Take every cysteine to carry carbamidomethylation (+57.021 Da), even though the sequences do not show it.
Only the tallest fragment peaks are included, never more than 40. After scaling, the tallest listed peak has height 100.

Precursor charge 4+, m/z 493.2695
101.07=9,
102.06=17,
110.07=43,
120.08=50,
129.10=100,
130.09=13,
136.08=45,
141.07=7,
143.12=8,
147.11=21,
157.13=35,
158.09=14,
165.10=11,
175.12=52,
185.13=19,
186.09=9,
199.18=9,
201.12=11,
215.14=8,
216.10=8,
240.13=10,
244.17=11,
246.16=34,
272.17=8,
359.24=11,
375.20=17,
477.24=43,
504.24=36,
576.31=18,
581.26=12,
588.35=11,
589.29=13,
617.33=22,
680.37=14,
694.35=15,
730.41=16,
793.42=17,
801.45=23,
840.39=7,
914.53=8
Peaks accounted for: 101.07 is immonium Q; 102.06 is immonium E; 157.13 is a2; 158.09 is y1-NH3; 175.12 is y1; 185.13 is b2; 246.16 is y2; 375.20 is y3; 504.24 is y4; 576.31 is b10-H2O(2+); 617.33 is y5; 730.41 is y6; 801.45 is y7; 914.53 is y8
Peptide: LANEDKEQKLALLEEAR
Assignment confidence: 99%
Modifications: none; Precursor error: +0.4 ppm; Share of listed intensity explained: 38%; Backbone bonds with an ion: 9 of 16; Organism: Homo sapiens; Measured neutral mass: 1969.049 Da; Stretches of unproven order: L1-A2, N3-K9

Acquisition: organism=Homo sapiens. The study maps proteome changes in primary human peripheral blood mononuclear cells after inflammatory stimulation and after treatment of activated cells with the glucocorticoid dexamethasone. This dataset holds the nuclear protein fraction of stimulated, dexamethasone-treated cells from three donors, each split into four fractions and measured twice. Experimental condition: material: peripheral blood mononuclear cells; treatment: inflammatory stimulation plus dexamethasone; extract: nuclear proteins; method: Q Exactive LC-MS/MS. Cleaved with trypsin. Fragmentation: HCD.